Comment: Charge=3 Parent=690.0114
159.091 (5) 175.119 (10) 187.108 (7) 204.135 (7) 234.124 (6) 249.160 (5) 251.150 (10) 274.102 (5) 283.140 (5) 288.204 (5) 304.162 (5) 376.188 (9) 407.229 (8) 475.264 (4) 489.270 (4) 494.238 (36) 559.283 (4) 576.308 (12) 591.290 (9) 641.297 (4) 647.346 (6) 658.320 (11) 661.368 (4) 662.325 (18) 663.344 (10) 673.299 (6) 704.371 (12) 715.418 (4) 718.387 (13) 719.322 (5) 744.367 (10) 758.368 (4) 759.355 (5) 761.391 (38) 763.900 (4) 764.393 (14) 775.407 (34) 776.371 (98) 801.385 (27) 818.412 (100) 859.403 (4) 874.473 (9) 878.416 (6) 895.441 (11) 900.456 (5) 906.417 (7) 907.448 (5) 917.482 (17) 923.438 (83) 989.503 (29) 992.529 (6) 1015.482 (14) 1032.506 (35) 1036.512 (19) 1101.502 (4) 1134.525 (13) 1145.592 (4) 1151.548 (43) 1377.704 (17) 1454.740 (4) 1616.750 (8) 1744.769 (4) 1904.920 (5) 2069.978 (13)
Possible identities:
- LHGGEPANFLDVGGGATK[+43.0058]ER, probable, 90%
Modifications: carbamylation on K18 | Molecular formula: C88H138N28O30 | Theoretical neutral mass: 2067.0134 Da | Precursor mass error: -0.5 ppm | Share of listed intensity explained: 71% | Cleavages seen: 16 of 19 | Taxon: Enterobacter cloacae | Observed mass: 2067.012 Da | Stretches of unproven order: L1-H2, G3-E5
Fragment assignments: {"y1": 175.119, "b2": 251.150, "int(PAN)": 283.140, "y2": 304.162, "int(FLD)": 376.188, "y3": 475.264, "b5": 494.238, "y4-NH3": 559.283, "y4": 576.308, "b6": 591.290, "y5": 647.346, "int(PANFLD)": 658.320, "b7": 662.325, "y6": 704.371, "y7-NH3": 744.367, "y7": 761.391, "b8": 776.371, "y8-NH3": 801.385, "y8": 818.412, "a9": 895.441, "y9-NH3": 900.456, "b9-NH3": 906.417, "y9": 917.482, "b9": 923.438, "y10-NH3": 1015.482, "y10": 1032.506, "b10": 1036.512, "b11-NH3": 1134.525, "y11": 1145.592, "b11": 1151.548}

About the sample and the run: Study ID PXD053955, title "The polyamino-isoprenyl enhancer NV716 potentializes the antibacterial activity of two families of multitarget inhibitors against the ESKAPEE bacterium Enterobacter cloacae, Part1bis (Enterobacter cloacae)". Derived from Enterobacter cloacae. Conditions of this sample: strain: ATCC 23355; material: cell lysate; extract: streptavidin enrichment of click-labelled proteins. Cleavage enzyme: trypsin. Measured on Q Exactive Plus. These are deconvoluted peaks, so an ion of higher charge, the precursor included, can appear at its 1+ m/z.